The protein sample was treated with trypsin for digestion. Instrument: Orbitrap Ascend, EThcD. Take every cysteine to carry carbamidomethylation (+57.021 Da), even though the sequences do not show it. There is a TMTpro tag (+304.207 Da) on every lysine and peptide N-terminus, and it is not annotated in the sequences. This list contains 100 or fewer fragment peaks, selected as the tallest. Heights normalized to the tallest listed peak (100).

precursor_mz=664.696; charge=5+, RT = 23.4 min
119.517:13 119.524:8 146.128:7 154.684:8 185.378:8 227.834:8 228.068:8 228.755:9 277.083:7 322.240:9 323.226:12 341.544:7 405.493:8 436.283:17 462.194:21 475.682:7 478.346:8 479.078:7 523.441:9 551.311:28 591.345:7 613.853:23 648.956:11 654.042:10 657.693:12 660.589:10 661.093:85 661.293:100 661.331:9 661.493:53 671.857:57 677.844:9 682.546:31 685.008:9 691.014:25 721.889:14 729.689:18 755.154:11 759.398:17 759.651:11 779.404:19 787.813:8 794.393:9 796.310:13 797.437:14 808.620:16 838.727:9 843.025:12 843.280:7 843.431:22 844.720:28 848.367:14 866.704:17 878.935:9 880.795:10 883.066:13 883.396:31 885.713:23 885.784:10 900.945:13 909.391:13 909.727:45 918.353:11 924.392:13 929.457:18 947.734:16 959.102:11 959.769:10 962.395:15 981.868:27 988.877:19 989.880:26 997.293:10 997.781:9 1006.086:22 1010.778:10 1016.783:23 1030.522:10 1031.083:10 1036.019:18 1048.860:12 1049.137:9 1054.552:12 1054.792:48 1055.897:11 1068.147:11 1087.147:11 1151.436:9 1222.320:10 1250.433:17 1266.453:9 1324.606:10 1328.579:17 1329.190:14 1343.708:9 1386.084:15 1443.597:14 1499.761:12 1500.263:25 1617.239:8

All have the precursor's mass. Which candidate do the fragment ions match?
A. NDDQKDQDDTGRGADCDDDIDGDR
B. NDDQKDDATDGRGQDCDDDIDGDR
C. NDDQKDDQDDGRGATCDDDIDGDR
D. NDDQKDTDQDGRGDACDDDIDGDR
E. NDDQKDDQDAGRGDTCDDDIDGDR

Choice D (NDDQKDTDQDGRGDACDDDIDGDR).

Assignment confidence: 0.98
Assignments:
  462.194 y(4)
  1151.436 y(10)
  1266.453 y(11)
  1055.897 y(19)++
  848.367 y(20)+++
  1250.433 z(11)
  660.589 z(18)+++
  843.025 z(20)+++
  885.713 z(21)+++
  962.395 z(23)+++
  1010.778 b(22)+++
  436.283 c(1)
  551.311 c(2)
  794.393 c(4)
  613.853 c(5)++
  721.889 c(7)++
  779.404 c(8)++
  843.431 c(9)++
  900.945 c(10)++
  929.457 c(11)++
  1036.019 c(13)++
  691.014 c(13)+++
  844.720 c(17)+++
  883.066 c(18)+++
  959.102 c(20)+++
  1054.792 c(23)+++
  661.093 precursor-H2O^5
  661.293 precursor-NH3^5
  661.493 precursor-NH3^5 isotope
  883.396 c(18)+++ isotope